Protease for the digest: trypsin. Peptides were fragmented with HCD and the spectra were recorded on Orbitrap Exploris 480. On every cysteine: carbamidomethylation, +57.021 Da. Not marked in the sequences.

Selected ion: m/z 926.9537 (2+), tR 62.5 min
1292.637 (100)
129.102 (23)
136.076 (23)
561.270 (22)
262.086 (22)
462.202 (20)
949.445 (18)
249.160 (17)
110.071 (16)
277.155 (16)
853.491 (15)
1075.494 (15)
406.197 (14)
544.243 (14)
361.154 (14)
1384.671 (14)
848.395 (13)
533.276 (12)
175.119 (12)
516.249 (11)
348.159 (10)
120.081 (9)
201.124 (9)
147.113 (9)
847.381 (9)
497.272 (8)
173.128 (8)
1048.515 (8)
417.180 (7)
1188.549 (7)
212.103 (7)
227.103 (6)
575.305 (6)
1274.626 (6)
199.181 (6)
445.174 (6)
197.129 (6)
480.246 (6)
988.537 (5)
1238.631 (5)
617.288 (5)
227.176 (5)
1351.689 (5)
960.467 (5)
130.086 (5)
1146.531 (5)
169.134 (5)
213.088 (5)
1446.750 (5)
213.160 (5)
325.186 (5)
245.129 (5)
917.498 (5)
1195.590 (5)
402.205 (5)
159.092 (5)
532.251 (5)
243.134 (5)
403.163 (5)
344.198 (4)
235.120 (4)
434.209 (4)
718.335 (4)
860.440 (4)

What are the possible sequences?
SLM(ox)NVPFVTGSEELDAK
Conf.: 99%

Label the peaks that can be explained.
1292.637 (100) y12
129.102 (23) y1-18
136.076 (23) n/a
561.270 (22) b5
262.086 (22) internal-M(ox)N
462.202 (20) b4
949.445 (18) y9
249.160 (17) n/a
110.071 (16) n/a
277.155 (16) n/a
853.491 (15) n/a
1075.494 (15) n/a
406.197 (14) n/a
544.243 (14) b5-17
361.154 (14) internal-M(ox)NV
1384.671 (14) n/a
848.395 (13) y8
533.276 (12) a5
175.119 (12) n/a
516.249 (11) y10-17^2
348.159 (10) b3
120.081 (9) imm. F
201.124 (9) b2
147.113 (9) y1
847.381 (9) n/a
497.272 (8) b5-64
173.128 (8) a2
1048.515 (8) y10
417.180 (7) n/a
1188.549 (7) n/a
212.103 (7) n/a
227.103 (6) n/a
575.305 (6) y5
1274.626 (6) y12-18
199.181 (6) n/a
445.174 (6) b4-17
197.129 (6) internal-VP
480.246 (6) n/a
988.537 (5) n/a
1238.631 (5) n/a
617.288 (5) n/a
227.176 (5) n/a
1351.689 (5) n/a
960.467 (5) n/a
130.086 (5) y1-17
1146.531 (5) n/a
169.134 (5) internal-VP-28
213.088 (5) n/a
1446.750 (5) n/a
213.160 (5) n/a
325.186 (5) n/a
245.129 (5) internal-PF
917.498 (5) n/a
1195.590 (5) y11
402.205 (5) n/a
159.092 (5) n/a
532.251 (5) n/a
243.134 (5) internal-EL
403.163 (5) n/a
344.198 (4) internal-VPF
235.120 (4) n/a
434.209 (4) a4
718.335 (4) n/a
860.440 (4) n/a

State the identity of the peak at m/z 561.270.
The ion b5 gives the peak at m/z 561.270; it corresponds to the first 5 residues (SLMNV), charge 1+.

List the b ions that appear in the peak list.
b2, b3, b4 and b5.

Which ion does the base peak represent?
That peak, m/z 1292.637, is y12: the last 12 residues (PFVTGSEELDAK), charge 1+.

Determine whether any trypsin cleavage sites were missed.
None were missed.